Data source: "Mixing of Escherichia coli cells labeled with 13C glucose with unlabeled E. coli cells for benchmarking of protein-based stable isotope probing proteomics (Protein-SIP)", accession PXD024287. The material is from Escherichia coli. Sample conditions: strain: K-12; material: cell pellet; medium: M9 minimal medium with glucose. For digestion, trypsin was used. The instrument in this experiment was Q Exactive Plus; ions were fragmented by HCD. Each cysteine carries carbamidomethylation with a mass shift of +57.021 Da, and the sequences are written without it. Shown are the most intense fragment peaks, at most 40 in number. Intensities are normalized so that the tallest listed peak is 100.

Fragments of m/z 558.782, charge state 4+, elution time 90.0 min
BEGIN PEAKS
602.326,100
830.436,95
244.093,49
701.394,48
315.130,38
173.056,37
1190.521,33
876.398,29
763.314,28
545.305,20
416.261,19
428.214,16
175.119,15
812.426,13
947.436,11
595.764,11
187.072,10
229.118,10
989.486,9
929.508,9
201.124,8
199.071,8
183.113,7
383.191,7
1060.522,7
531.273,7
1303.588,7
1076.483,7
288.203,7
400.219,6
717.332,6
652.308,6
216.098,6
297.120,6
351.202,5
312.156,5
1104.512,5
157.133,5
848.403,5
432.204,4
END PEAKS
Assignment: DGAALGYSHGFNIVEVGEQIR, confident, 99%
Mods: none; Monoisotopic mass: 2231.0971 Da; Explained intensity: 79%; Bond coverage: 14 of 20; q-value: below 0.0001; Protein match: Ketol-acid reductoisomerase (NADP(+)) (ilvC, P58256); Position in protein: 124-144; Organism: Escherichia coli; Observed mass: 2231.099 Da
Peak labels: 602.326 y5 | 830.436 y7 | 244.093 b3 | 701.394 y6 | 315.130 b4 | 173.056 b2 | 1190.521 b12 | 545.305 y4 | 416.261 y3 | 428.214 b5 | 175.119 y1 | 812.426 y7-H2O | 595.764 b12(2+) | 187.072 int GE | 229.118 int VE | 929.508 y8 | 201.124 int VE-CO | 1076.483 b11 | 288.203 y2 | 400.219 a5 | 652.308 b13(2+) | 216.098 a3 | 297.120 b4-H2O | 351.202 y6(2+)